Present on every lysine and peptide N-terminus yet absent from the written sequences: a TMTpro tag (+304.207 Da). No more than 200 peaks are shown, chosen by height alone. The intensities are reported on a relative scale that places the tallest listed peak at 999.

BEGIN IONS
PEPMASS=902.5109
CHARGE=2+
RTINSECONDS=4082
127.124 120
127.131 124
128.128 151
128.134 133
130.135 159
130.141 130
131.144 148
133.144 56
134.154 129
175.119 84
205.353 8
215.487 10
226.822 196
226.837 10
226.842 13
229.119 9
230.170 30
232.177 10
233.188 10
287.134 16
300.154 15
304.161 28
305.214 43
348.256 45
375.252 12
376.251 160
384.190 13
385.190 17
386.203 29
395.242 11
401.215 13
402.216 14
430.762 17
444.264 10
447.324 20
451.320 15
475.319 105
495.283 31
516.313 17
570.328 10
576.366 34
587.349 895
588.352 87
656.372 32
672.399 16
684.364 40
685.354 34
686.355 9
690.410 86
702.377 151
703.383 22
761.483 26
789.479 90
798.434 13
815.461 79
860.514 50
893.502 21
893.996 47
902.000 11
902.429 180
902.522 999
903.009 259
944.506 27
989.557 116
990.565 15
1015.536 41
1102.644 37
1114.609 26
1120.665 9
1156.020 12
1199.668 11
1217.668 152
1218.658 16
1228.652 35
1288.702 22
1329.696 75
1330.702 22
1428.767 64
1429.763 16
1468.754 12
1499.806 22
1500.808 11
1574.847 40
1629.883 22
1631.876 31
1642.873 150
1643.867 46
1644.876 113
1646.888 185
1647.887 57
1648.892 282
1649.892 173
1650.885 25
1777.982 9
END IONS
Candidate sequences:
* AVTNVAELN(+0.98)ALVER [firm, 99%]
Monoisotopic mass: 1803.0063 Da; Bond coverage: 12 of 13; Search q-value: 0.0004; Order not fixed by the main ion series: L11-V12
Peak identities: 175.119 (y1) | 304.161 (y2) | 516.313 (y4) | 587.349 (y5) | 702.377 (y6) | 815.461 (y7) | 944.506 (y8) | 1015.536 (y9) | 1114.609 (y10) | 1228.652 (y11) | 1329.696 (y12) | 1428.767 (y13) | 376.251 (b1) | 475.319 (b2) | 576.366 (b3) | 690.410 (b4) | 789.479 (b5) | 860.514 (b6) | 989.557 (b7) | 1102.644 (b8) | 1217.668 (b9) | 1288.702 (b10) | 287.134 (y2-NH3) | 386.203 (y3-NH3) | 570.328 (y5-NH3) | 684.364 (y6-H2O) | 685.354 (y6-NH3) | 798.434 (y7-NH3) | 672.399 (b4-H2O) | 1199.668 (b9-H2O) | 348.256 (a1) | 447.324 (a2) | 761.483 (a5) | 893.502 (precursor-H2O++) | 893.996 (precursor-NH3++) | 229.119 (LN(+0.98) internal) | 300.154 (VAE internal) | 305.214 (whole tag) | 127.124 (reporter ion) | 127.131 (reporter ion) | 128.128 (reporter ion) | 128.134 (reporter ion) | 130.135 (reporter ion) | 130.141 (reporter ion) | 131.144 (reporter ion) | 133.144 (reporter ion) | 134.154 (reporter ion) | 588.352 (y5 13C) | 686.355 (y6-NH3 13C) | 703.383 (y6 13C) | 990.565 (b7 13C) | 1330.702 (y12 13C) | 1429.763 (y13 13C)

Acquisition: The digestion used trypsin. Mass spectrometer: Orbitrap Fusion Lumos.